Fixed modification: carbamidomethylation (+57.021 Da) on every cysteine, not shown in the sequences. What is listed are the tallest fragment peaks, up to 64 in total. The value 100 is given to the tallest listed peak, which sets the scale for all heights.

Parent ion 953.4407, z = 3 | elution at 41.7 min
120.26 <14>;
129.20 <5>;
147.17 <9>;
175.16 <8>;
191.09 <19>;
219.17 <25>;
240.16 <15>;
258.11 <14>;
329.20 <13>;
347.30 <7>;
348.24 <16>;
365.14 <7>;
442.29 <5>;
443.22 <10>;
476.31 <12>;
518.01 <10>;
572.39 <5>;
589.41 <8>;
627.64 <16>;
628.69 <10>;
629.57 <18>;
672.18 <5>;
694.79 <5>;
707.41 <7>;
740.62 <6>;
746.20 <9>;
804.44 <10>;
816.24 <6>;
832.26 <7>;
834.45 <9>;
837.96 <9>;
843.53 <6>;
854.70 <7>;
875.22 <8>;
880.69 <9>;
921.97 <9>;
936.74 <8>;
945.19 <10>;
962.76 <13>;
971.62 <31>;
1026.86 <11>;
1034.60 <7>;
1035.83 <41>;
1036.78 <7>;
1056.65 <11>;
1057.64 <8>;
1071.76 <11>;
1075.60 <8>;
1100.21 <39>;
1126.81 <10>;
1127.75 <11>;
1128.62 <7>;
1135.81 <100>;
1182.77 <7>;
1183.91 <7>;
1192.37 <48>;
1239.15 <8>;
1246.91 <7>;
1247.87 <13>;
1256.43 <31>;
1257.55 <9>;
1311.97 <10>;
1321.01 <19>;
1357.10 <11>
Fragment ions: 147.17 y(1) | 347.30 y(3) | 834.45 y(7) | 1034.60 y(9) | 518.01 y(9)^2 | 971.62 y(17)^2 | 1035.83 y(18)^2 | 1100.21 y(19)^2 | 1135.81 y(20)^2 | 1256.43 y(22)^2 | 837.96 y(22)^3 | 1321.01 y(23)^2 | 219.17 b(2) | 348.24 b(3) | 589.41 b(5) | 1357.10 b(24)^2 | 129.20 y(1)-H2O | 258.11 y(2)-H2O | 329.20 y(3)-H2O | 1126.81 y(20)-H2O^2 | 572.39 b(5)-NH3 | 191.09 a(2) | 476.31 y(4) or b(4) | 1192.37 y(21)^2 or b(21)^2 | 120.26 Imm-F
Call: FAEQLAEQGSSREEFDAETRTEAEK, firm, 99%
Monoisotopic mass: 2857.3002 Da; Error: +0.0 ppm; Intensity explained: 60%; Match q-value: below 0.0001; Source protein: Trigger factor (tig, A0R199)

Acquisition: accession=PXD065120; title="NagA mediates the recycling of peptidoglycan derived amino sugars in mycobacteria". The biological material was derived from Mycolicibacterium smegmatis. Experimental condition: material: whole cells; medium: Middlebrook 7H9; time: mid-exponential phase (OD600 0.8); genotype: wild type. Proteolytic enzyme: trypsin. Acquisition instrument: Orbitrap Fusion. Fragment tolerance: 0.5 m/z.